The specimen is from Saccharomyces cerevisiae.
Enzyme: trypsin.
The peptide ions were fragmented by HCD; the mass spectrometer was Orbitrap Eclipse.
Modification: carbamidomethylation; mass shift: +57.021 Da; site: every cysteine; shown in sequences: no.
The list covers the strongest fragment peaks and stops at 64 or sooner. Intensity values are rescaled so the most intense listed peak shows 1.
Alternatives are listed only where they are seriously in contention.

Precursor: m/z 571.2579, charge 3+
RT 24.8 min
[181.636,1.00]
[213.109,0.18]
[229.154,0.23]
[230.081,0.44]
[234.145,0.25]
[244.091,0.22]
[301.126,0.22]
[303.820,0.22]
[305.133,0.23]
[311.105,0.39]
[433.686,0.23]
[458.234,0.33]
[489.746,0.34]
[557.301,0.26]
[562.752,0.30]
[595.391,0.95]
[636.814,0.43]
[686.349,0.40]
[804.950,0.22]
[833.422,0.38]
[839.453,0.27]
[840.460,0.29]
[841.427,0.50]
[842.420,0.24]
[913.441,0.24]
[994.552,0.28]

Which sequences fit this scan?
1. YM(ox)EPVNEFEVHSSK | 0.99

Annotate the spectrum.
- 636.814: y11++
- 686.349: y6
- 311.105: b2
- 833.422: y7
- 458.234: y4
- 557.301: y5
- 234.145: y2

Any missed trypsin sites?
Zero.

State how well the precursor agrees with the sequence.
m/z (calc) = 571.2593; error = -2.4 ppm.

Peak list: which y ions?
y2, y4, y5, y6, y7 and y11.